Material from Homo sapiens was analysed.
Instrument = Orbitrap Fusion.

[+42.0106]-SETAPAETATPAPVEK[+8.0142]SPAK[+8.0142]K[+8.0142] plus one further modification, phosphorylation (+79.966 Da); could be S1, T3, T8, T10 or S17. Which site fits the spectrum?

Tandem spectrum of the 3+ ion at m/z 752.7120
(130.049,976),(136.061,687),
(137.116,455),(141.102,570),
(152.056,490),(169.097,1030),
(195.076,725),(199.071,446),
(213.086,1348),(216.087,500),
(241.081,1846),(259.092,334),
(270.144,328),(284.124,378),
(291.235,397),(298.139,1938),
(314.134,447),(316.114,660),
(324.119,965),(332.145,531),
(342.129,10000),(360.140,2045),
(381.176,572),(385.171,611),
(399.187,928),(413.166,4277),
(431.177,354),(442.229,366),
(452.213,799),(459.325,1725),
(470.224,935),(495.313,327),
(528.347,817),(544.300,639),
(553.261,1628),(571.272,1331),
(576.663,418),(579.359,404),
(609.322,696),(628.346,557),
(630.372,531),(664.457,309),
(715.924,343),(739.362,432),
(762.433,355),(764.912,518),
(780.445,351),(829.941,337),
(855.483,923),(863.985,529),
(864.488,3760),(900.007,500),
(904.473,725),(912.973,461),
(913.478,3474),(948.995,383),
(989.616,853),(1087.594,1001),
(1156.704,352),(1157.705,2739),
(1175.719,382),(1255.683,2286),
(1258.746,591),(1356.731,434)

The peptide is [+42.0106]-SETAPAETATPAPVEK[+8.0142]S[+79.9663]PAK[+8.0142]K[+8.0142]; the site is S17. Agreement with y9++ at 544.300, y9 at 1087.594 and y11 at 1255.683 is found for S17 but not for T10. The evidence from y9++ at 544.300, y9 at 1087.594 and y11 at 1255.683 fits S17 and not T8. Evidence: b3 at 360.140, y17++ at 913.478 and y11 at 1255.683. Fits S17. Does not fit T3.

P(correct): 0.99
Peak labels: 291.235 is y2; 459.325 is y4; 762.433 is y6; 1087.594 is y9; 544.300 is y9++; 1255.683 is y11; 628.346 is y11++; 1356.731 is y12; 764.912 is y14++; 913.478 is y17++; 948.995 is y18++; 130.049 is b1; 259.092 is b2; 360.140 is b3; 431.177 is b4; 137.116 is y1-H2O; 528.347 is y5-H3PO4; 664.457 is y6-H3PO4; 989.616 is y9-H3PO4; 495.313 is y9-H3PO4++; 1157.705 is y11-H3PO4; 579.359 is y11-H3PO4++; 1258.746 is y12-H3PO4; 715.924 is y14-H3PO4++; 780.445 is y15-H3PO4++; 864.488 is y17-H3PO4++; 904.473 is y17-H2O++; 900.007 is y18-H3PO4++; 241.081 is b2-H2O; 342.129 is b3-H2O; 413.166 is b4-H2O; 332.145 is a3; 141.102 is int AP-CO; 169.097 is int AP; 270.144 is int TAP; 298.139 is int PAE; 399.187 is int ETAP; 470.224 is int PAETA; 571.272 is int PAETAT; 630.372 is int PAPVEK[+8.0142]